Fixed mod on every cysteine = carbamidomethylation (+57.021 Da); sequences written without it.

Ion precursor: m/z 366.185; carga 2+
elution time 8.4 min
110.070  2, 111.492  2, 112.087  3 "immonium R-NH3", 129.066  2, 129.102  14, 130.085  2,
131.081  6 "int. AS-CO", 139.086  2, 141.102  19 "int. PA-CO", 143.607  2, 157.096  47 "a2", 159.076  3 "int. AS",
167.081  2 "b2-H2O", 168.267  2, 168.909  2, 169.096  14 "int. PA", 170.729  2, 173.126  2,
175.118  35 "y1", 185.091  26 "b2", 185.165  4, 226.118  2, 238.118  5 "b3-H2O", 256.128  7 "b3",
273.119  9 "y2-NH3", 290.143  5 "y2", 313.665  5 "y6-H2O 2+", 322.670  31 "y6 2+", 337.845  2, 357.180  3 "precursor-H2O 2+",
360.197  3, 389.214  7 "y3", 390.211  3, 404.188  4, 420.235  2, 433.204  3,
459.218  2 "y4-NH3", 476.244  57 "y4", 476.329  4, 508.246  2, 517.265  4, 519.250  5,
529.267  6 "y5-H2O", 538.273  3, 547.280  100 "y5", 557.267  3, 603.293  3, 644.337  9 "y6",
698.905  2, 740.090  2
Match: SPASVDR
Chance of being right: 99%
Not ruled out: none
Mods: none | Calculated mass: 730.3610 Da | Share of listed intensity explained: 82% | Bonds covered: 6 of 6 | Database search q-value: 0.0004 | From protein: Serine/arginine-rich splicing factor 5 (SRSF5, Q13243) | Position in protein: 250-256 | Neutral mass: 730.355 Da

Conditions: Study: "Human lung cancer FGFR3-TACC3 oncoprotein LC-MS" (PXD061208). Sampled organism(s): Homo sapiens. The study looks for interaction partners that may mediate oncogenesis driven by the FGFR3-TACC3 fusion in lung cancer. FLAG immunoprecipitates from A549 cells expressing FGFR3 or one of two FGFR3-TACC3 fusion variants (FTS, FTL) were analysed by label-free quantitative proteomics. Sample conditions: strain: A549; material: cell lysate immunoprecipitate; genotype: FGFR3 overexpression; extract: anti-FLAG immunoprecipitation. The digestion used trypsin. The instrument in this experiment was Orbitrap Exploris 480; ions were fragmented by HCD.